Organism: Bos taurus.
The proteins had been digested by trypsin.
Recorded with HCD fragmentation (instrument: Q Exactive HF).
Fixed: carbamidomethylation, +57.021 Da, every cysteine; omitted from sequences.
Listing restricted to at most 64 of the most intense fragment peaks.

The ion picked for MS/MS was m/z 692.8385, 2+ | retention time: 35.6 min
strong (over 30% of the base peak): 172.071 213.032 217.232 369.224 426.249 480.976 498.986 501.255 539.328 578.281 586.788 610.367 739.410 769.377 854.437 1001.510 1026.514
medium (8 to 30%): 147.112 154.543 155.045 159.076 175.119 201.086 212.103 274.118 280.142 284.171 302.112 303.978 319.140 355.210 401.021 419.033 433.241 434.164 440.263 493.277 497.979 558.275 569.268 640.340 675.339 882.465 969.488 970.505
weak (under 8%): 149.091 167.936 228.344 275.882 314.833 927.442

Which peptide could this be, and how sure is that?
ASAEGSLEEAAPPR
Estimated probability: 0.99

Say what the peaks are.
159.076 [b2] | 175.119 [y1] | 212.103 [b3-H2O] | 369.224 [y3] | 440.263 [y4] | 578.281 [y11++] | 640.340 [y6] | 769.377 [y7] | 882.465 [y8] | 969.488 [y9] | 1026.514 [y10]

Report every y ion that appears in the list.
y1, y3, y4, y6, y7, y8, y9, y10 and y11.

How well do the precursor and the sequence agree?
Calc. m/z 692.8388, error -0.4 ppm.